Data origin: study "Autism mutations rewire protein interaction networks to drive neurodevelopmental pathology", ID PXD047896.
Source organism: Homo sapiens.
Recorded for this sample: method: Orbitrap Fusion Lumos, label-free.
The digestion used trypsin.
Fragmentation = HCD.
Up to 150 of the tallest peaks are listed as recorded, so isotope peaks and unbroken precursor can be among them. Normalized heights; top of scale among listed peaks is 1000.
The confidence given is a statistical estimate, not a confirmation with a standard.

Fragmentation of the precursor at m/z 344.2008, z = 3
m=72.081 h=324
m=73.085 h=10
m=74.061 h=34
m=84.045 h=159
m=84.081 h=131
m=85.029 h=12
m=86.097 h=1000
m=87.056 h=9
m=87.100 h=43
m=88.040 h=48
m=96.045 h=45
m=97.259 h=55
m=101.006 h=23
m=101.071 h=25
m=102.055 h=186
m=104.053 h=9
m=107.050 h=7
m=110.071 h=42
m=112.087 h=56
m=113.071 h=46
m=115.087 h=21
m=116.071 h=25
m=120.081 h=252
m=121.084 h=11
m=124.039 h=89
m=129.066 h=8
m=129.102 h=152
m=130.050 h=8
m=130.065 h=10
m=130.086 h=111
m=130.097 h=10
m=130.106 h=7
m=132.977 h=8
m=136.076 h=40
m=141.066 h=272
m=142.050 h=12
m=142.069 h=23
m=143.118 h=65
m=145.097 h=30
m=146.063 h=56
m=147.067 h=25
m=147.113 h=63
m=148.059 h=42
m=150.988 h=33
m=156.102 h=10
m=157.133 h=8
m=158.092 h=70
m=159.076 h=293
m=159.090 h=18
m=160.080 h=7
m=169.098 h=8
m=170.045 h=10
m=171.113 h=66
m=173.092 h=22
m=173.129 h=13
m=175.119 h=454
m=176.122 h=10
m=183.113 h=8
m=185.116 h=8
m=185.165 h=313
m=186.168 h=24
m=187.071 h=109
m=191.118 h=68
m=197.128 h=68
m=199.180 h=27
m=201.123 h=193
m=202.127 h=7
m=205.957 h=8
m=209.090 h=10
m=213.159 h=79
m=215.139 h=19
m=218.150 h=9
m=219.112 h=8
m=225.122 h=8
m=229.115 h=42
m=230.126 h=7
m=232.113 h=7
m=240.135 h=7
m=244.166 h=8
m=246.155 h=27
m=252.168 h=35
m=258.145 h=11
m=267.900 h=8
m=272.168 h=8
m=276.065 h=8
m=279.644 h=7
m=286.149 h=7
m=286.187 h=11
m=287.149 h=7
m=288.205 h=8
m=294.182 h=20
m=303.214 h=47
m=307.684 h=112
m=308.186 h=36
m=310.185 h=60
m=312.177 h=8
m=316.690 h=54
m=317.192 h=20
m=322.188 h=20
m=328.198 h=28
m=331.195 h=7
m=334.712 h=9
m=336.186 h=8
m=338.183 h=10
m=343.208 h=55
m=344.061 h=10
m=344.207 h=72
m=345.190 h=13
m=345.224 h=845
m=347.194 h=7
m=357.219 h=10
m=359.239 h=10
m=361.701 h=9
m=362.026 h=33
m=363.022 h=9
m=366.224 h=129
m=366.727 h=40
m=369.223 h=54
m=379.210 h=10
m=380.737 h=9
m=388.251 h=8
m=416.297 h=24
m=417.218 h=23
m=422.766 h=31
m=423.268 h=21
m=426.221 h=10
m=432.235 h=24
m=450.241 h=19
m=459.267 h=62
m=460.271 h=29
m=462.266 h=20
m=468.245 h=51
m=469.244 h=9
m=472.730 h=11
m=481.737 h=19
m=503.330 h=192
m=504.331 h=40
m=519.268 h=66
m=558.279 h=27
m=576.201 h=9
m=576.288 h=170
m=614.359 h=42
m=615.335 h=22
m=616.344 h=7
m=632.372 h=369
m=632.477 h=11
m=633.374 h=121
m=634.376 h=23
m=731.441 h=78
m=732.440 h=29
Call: GELVESLKR - very strong, 99%
Calculated mass: 1029.5819 Da
Intensity explained: 54%
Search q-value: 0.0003
Precursor neutral mass: 1029.581 Da
Order not fixed by the main ion series: G1-E2
Annotation: 72.081 immonium V, 73.085 immonium V 13C, 84.045 immonium E-H2O, 84.081 immonium K-NH3, 86.097 immonium L/I, 87.100 immonium L/I 13C, 102.055 immonium E, 112.087 immonium R-NH3, 158.092 y1-NH3, 159.076 a2, 160.080 a2 13C, 173.129 SL-CO internal, 175.119 y1, 176.122 y1 13C, 183.113 SL-H2O internal, 185.165 LV-CO internal, 186.168 LV-CO internal 13C, 187.071 b2, 201.123 SL internal, 202.127 SL internal 13C, 213.159 LV internal, 252.168 y4++, 286.187 y2-NH3, 303.214 y2, 307.684 y5-H2O++, 308.186 y5-H2O++ 13C, 316.690 y5++, 317.192 y5++ 13C, 357.219 y6-H2O++, 366.224 y6++, 366.727 y6++ 13C, 416.297 y3, 422.766 y7++, 423.268 y7++ 13C, 503.330 y4, 504.331 y4 13C, 614.359 y5-H2O, 632.372 y5, 633.374 y5 13C, 634.376 y5 13C2, 731.441 y6, 732.440 y6 13C